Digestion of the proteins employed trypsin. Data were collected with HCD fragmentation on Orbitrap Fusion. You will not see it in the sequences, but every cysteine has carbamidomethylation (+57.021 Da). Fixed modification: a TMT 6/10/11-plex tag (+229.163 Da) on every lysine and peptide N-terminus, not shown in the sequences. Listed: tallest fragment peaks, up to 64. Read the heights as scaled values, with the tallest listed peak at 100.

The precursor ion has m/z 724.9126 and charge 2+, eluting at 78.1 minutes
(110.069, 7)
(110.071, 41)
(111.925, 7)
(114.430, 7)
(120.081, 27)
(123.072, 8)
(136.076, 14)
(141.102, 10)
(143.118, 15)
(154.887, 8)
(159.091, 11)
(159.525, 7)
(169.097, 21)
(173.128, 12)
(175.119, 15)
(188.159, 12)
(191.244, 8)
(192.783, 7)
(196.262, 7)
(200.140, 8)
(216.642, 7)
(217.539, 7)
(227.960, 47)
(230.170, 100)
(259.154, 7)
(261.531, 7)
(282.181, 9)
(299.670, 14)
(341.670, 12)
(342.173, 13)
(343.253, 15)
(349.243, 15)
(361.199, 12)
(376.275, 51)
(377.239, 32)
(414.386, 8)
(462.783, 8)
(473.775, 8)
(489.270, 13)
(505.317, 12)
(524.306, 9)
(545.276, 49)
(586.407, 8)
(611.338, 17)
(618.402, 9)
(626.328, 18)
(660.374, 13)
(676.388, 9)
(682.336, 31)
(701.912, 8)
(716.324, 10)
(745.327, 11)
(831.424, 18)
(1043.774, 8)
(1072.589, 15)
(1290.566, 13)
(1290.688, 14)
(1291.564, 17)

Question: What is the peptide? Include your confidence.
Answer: FFSYGLEK (99%)

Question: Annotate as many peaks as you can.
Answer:
m/z 120.081: imm F
m/z 136.076: imm Y
m/z 230.170: whole tag
m/z 349.243: a1
m/z 376.275: y1
m/z 377.239: b1
m/z 505.317: y2
m/z 524.306: b2
m/z 611.338: b3
m/z 618.402: y3
m/z 831.424: b5
m/z 1072.589: y7

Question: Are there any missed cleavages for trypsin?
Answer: None were missed.

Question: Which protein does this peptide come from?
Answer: La-related protein 1 (larp, Q9VAW5), residues 1414 to 1421; the same sequence is also encoded elsewhere (other genes: 1).